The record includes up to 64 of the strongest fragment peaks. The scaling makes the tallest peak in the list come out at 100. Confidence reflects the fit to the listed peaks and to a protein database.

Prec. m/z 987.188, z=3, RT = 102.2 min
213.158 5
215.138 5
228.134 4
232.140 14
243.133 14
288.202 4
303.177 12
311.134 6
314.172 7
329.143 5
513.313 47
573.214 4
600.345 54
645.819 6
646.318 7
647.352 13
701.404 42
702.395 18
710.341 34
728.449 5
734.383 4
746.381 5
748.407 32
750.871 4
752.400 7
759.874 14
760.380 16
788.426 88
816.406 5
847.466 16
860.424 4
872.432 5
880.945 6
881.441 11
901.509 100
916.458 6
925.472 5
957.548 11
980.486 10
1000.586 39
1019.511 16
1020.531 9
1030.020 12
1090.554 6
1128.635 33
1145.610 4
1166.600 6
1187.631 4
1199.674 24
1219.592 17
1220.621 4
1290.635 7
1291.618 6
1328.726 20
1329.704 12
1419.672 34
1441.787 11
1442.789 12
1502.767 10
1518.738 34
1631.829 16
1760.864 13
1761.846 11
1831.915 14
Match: VRDIYSIGDAEAEVIEAQVLSTSPIAGR, confident
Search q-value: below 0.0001; Source protein: Trk system potassium uptake protein TrkA (Pden_4126, A1B9J6); Observed mass: 2958.542 Da
Matched peaks:
m/z 232.14: y2
m/z 303.18: y3
m/z 513.31: y5
m/z 600.35: y6
m/z 788.43: y8
m/z 901.51: y9
m/z 1000.59: y10
m/z 1128.64: y11
m/z 1199.67: y12
m/z 1328.73: y13
m/z 1441.79: y14
m/z 647.35: b5
m/z 734.38: b6
m/z 847.47: b7
m/z 1019.51: b9
m/z 1090.55: b10
m/z 1219.59: b11
m/z 1290.64: b12
m/z 645.82: b12^2
m/z 1419.67: b13
m/z 710.34: b13^2
m/z 1518.74: b14
m/z 759.87: b14^2
m/z 1631.83: b15
m/z 1760.86: b16
m/z 880.95: b16^2
m/z 1831.92: b17
m/z 916.46: b17^2
m/z 980.49: b18^2
m/z 1030.02: b19^2
m/z 750.87: b14-18^2
m/z 872.43: b16-17^2
m/z 213.16: int(VI)
m/z 215.14: int(IE-28)
m/z 228.13: int(QV)
m/z 243.13: int(IE)
m/z 311.13: int(EAQ-18)
m/z 314.17: int(IEA)
m/z 329.14: int(EAQ)
m/z 646.32: b12^2 isotope
m/z 760.38: b14^2 isotope
m/z 881.44: b16^2 isotope
m/z 1442.79: y14 isotope

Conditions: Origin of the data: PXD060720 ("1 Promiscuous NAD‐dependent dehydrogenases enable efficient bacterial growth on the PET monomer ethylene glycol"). The sample comes from Paracoccus denitrificans SD1. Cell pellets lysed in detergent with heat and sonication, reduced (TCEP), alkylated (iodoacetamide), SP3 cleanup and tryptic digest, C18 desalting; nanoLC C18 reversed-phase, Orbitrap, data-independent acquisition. Sample details: material: cells. Digestion enzyme: trypsin. Instrument: Orbitrap Exploris 480, HCD.